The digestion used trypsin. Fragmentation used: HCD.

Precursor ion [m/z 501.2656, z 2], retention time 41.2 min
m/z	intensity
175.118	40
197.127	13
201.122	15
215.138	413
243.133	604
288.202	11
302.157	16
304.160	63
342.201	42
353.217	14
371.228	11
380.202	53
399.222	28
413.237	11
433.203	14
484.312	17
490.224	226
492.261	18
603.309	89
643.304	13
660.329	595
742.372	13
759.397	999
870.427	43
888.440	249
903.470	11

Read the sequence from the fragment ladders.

The 2+ precursor ion, m/z 501.2656, has neutral mass 1000.517 Da.

y ladder, starting at 19.018 for water plus a proton, read from the C-terminus:
y1 175.118: +156.100 = R
y2 304.160: +129.042 = E
y3 433.203: +129.043 = E
y4 490.224: +57.021 = G
y5 603.309: +113.085 = L/I
y6 660.329: +57.020 = G
y7 759.397: +99.068 = V
y8 888.440: +129.043 = E
Final y -> MH+: 113.08 = L/I

Stepping through the b ions from the N-terminus, beginning from a proton (1.007):
b2 243.133: +242.126 = maybe E + L/I, or K + N; order not shown
b3 342.201: +99.068 = V
b4 399.222: +57.021 = G

Peptide match IEVGLGEER; calc. mass 1000.519 Da. The steps do not tell L from I, so the letters chosen there are not shown by the ladders.

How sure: very high, 99%
Fragment annotation: 175.118 is y1, 215.138 is a2, 243.133 is b2, 302.157 is y5++, 304.160 is y2, 342.201 is b3, 371.228 is a4, 380.202 is y7++, 399.222 is b4, 433.203 is y3, 490.224 is y4, 492.261 is precursor-H2O++, 603.309 is y5, 643.304 is y6-NH3, 660.329 is y6, 742.372 is y7-NH3, 759.397 is y7, 870.427 is y8-H2O, 888.440 is y8